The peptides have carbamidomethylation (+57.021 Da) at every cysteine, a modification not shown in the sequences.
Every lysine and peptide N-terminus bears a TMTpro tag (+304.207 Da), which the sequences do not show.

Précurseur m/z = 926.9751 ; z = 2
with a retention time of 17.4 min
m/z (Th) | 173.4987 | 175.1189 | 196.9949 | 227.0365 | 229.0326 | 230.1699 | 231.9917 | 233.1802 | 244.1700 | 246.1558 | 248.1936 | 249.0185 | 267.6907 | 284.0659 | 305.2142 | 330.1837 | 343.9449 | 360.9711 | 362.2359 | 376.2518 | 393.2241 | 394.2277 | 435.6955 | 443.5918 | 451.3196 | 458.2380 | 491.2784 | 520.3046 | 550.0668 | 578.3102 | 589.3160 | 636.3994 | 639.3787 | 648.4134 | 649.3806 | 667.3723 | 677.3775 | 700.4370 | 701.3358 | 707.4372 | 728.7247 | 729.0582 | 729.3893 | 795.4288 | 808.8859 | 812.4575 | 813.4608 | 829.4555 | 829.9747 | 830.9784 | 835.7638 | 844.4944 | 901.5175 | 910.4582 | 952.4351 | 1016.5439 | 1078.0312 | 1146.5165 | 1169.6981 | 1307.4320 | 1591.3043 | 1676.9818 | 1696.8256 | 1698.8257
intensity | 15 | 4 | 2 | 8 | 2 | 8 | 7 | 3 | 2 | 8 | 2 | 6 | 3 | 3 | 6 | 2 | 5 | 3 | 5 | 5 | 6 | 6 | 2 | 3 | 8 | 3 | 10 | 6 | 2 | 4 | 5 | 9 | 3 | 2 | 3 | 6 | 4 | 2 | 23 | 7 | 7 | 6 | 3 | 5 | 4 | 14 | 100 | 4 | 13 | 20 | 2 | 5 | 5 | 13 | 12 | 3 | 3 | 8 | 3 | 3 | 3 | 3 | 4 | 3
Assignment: ADSVCDGHAGQK [very high]
Modified residues: only the fixed ones; Elemental formula: C64[13C]14H127N19[15N]4O26S; Calculated monoisotopic mass: 1851.9394 Da; Error: -2.0 ppm; Intensity explained: 19%; Backbone bonds with an ion: 10 of 11; Observed mass: 1851.936 Da
Fragment matches:
| m/z | ion |
|---|---|
| 451.3196 | y1 +K |
| 636.3994 | y3 +GQ |
| 707.4372 | y4 +A |
| 844.4944 | y5 +H |
| 901.5175 | y6 +G |
| 1016.5439 | y7 +D |
| 376.2518 | b1 +A |
| 491.2784 | b2 +D |
| 578.3102 | b3 +S |
| 677.3775 | b4 +V |
| 952.4351 | b6 +CD |
| 1146.5165 | b8 +GH |
| 649.3806 | a4 |
| 305.2142 | cleaved tag |

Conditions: The sample was prepared from Rattus norvegicus. Recorded for this sample: material: whole brain. Protein digestion was performed with trypsin. Acquired on Orbitrap Fusion with HCD.